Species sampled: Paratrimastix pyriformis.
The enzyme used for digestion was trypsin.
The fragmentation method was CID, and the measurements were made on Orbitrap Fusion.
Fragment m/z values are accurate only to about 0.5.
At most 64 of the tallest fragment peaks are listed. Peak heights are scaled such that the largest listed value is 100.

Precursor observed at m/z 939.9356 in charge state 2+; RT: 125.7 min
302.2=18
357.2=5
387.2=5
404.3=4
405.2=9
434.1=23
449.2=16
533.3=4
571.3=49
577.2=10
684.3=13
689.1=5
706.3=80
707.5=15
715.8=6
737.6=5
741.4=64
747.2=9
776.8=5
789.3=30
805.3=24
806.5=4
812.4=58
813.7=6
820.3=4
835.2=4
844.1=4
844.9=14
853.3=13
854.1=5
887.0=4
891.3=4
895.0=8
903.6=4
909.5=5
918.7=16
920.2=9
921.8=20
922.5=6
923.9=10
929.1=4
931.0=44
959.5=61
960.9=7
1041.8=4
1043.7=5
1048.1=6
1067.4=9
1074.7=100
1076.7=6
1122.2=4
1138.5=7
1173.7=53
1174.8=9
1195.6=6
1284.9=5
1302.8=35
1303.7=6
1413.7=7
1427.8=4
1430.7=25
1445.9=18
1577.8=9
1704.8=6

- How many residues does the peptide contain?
  It has 15 residues.

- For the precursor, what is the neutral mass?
  1877.857 Da. Working: subtract the proton mass 1.00728 from the m/z, then multiply by 2.

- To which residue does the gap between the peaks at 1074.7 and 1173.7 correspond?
  The distance between the peaks is 99.0, which fits the residue mass of valine (V), 99.1.

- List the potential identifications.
  [Acetyl]-MQFQEVDFAGLHC[Carbamidomethyl]VR (99%)

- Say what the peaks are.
  302.2 → b2
434.1 → y3
449.2 → b3
571.3 → y4
577.2 → b4
684.3 → y5
706.3 → b5
715.8 → y12++
741.4 → y6
789.3 → y13++
805.3 → b6
812.4 → y7
853.3 → y14++ or b14++
903.6 → b7-NH3
920.2 → b7
931.0 → p-H2O++
959.5 → y8
1067.4 → b8
1074.7 → y9
1138.5 → b9
1173.7 → y10
1174.8 → y10 isotope
1195.6 → b10
1302.8 → y11
1303.7 → y11 isotope
1413.7 → y12-NH3
1427.8 → b12-H2O
1430.7 → y12
1445.9 → b12
1577.8 → y13
1704.8 → b14

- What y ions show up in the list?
  y3, y4, y5, y6, y7, y8, y9, y10, y11, y12 and y13.

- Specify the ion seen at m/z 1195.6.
  The signal at m/z 1195.6 corresponds to b10, namely the first 10 residues (MQFQEVDFAG), charge 1+.